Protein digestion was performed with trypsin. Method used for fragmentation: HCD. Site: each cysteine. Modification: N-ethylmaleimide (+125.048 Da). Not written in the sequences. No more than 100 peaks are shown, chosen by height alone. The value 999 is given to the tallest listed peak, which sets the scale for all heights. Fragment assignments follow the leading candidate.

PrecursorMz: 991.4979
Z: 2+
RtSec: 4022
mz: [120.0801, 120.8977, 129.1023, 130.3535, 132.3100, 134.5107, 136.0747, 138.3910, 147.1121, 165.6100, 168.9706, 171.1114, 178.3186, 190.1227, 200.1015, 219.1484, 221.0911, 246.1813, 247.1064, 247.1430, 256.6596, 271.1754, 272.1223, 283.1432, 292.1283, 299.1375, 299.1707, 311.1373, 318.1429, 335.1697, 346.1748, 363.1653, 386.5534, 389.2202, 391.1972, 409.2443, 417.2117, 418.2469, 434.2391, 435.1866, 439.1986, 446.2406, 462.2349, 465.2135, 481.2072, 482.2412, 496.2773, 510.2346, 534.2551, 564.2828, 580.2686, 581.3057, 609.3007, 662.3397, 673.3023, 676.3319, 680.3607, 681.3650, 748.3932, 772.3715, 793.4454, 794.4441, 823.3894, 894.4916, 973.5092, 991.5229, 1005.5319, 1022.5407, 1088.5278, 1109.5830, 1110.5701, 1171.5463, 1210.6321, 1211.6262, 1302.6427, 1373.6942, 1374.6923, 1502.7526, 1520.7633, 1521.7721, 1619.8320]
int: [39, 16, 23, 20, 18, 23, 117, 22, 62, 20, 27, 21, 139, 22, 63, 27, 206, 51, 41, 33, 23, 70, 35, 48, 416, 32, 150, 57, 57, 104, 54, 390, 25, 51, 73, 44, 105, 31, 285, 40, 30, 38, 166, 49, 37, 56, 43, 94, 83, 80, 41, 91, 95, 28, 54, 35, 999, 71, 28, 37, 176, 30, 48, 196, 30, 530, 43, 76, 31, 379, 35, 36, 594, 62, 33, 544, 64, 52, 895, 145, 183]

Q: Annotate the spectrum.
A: 120.0801 [imm(F)], 129.1023 [y1-18], 136.0747 [imm(Y)], 147.1121 [y1], 171.1114 [int AV], 200.1015 [int GAA], 219.1484 [int VF-28], 221.0911 [b2], 246.1813 [y2], 247.1430 [int VF], 272.1223 [int PSS], 283.1432 [int FY-28], 292.1283 [b3], 299.1707 [int GAAV], 311.1373 [int FY], 335.1697 [a4], 363.1653 [b4], 389.2202 [int AAVF], 409.2443 [y3], 434.2391 [a5], 435.1866 [int PSSY], 462.2349 [b5], 496.2773 [y4], 534.2551 [int PSSYV], 581.3057 [a6], 609.3007 [b6], 680.3607 [y6], 681.3650 [y6 isotope], 772.3715 [b7], 793.4454 [y7], 794.4441 [y7 isotope], 894.4916 [y8], 1005.5319 [y9-17], 1109.5830 [y10], 1171.5463 [b11-18], 1210.6321 [y11], 1211.6262 [y11 isotope], 1302.6427 [b12], 1373.6942 [y12], 1374.6923 [y12 isotope], 1502.7526 [y13-18], 1520.7633 [y13], 1521.7721 [y13 isotope], 1619.8320 [y14]

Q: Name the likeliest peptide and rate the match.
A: YGAAVFYTSQTLPSSYVK - very strong, 99%

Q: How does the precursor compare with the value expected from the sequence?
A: That is an error of -1.0 ppm, since the calculated m/z is 991.4989.

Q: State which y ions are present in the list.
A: y1, y2, y3, y4, y6, y7, y8, y10, y11, y12, y13 and y14.